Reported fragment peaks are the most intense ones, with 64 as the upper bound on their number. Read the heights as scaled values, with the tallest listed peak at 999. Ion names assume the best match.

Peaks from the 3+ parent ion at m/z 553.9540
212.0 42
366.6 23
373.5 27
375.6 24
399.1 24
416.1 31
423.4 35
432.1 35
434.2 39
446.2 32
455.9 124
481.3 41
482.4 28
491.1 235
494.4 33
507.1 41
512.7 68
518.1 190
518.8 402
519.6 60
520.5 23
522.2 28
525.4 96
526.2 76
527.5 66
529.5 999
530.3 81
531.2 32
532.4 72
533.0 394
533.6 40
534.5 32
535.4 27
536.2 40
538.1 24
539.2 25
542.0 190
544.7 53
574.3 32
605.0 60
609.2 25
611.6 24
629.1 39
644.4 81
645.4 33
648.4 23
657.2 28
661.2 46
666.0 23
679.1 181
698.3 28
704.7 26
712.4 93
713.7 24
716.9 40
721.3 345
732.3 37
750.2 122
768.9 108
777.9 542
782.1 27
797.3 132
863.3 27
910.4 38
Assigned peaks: y6 = 679.1, y7 = 750.2, y8 = 863.3, b8 = 698.3, b9 = 797.3, b9^2+ = 399.1, b10 = 910.4, b10^2+ = 455.9, b11^2+ = 491.1, b15^2+ = 721.3, b16^2+ = 777.9, y6-18 = 661.2, b15-18^2+ = 712.4, b16-18^2+ = 768.9
Sequence: GGSTAKPVVIADC(+57.02)GQLS
Assignment confidence: 0.99
Modifications: carbamidomethylation on C13
Mass error: +6.3 ppm
Intensity explained: 34%
Bond coverage: 6 of 16
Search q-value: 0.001
Neutral mass: 1658.840 Da

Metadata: Organism of origin: Oryza sativa. Recorded for this sample: material: undifferentiated cultured cells; extract: tryptic digest; fraction: IEF fraction 4. The protease here was trypsin. The mass spectrometer used for acquisition was LTQ Orbitrap. Fragments were measured at unit resolution, so match them within 0.5 m/z.